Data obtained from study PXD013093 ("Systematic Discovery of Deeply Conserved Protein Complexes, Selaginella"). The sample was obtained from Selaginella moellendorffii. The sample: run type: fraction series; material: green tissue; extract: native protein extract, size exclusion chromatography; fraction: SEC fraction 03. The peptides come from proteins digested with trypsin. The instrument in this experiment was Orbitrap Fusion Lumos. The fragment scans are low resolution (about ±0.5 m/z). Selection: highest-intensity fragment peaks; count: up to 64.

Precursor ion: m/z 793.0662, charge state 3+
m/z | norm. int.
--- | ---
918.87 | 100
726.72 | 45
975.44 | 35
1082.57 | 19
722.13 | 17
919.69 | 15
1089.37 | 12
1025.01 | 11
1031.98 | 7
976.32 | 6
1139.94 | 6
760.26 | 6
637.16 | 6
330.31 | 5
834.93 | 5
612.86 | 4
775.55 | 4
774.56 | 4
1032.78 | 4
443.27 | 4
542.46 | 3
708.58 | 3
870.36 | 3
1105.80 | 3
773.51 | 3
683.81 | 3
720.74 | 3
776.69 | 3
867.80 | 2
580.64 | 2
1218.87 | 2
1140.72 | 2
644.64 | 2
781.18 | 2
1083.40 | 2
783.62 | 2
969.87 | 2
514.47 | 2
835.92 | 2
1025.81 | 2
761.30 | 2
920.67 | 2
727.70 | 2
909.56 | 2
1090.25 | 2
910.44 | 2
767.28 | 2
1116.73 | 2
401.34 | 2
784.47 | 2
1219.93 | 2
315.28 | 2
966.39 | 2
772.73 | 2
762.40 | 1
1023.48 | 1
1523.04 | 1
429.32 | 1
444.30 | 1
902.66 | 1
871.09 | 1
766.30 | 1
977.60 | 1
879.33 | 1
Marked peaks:
644.64,y6
773.51,y7
637.16,y11^2+
870.36,y15^2+
918.87,y16^2+
612.86,y16^3+
975.44,y17^2+
1025.01,y18^2+
722.13,y19^3+
1139.94,y20^2+
760.26,y20^3+
330.31,b3
542.46,b5
1105.80,b10
1218.87,b11
867.80,b15^2+
514.47,a5
1219.93,b11 isotope
Match: VDDVLPAHEEIKEEESIEPAK (prob. 0.99)
Formula: C103H165N25O39 | Theoretical neutral mass: 2376.1697 Da | Mass error: +3.0 ppm | Backbone bonds with an ion: 10 of 20 | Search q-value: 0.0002